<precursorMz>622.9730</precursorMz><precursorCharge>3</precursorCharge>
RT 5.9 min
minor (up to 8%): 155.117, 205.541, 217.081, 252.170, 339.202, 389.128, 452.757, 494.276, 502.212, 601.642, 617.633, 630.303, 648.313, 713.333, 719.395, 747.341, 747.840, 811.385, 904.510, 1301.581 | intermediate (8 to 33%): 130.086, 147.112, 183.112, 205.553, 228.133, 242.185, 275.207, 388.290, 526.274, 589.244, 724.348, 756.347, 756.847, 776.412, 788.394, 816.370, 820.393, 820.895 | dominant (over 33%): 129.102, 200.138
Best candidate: NLKSEEDM[Oxidation]KGSEDLKK
Assignment confidence: confident, 99%
Modified residues: oxidation on M8 | Molecular formula: C76H131N21O31S | Mass error: -3.7 ppm | Share of listed intensity explained: 85% | Cleavages seen: 10 of 15 | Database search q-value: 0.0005 | Observed mass: 1865.897 Da
Explained peaks: 129.102 y1-H2O+, 130.086 y1-NH3+, 147.112 y1+, 200.138 a2+, 217.081 internal SE, 228.133 b2+, 242.185 internal LK, 275.207 y2+, 339.202 b3-NH3+, 388.290 y3+, 389.128 internal GSED, 452.757 y8++, 494.276 y9-CH4SO++, 526.274 y9++, 601.642 precursor-CH4SO+++, 648.313 y11++, 719.395 y6+, 724.348 y13-CH4SO++, 747.341 y13-H2O++, 747.840 y13-H2O++ isotope, 756.347 y13++, 756.847 y13++ isotope, 776.412 y7+, 788.394 y14-CH4SO++, 811.385 y14-H2O++, 816.370 b7+, 820.393 y14++, 820.895 y14++ isotope, 904.510 y8+

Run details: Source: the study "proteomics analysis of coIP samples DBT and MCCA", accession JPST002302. Sample species: Mus musculus. Conditions of this sample: treatment: anti-DBT antibody pull-down. The enzyme used for digestion was trypsin. The instrument in this experiment was Q Exactive; ions were fragmented by HCD.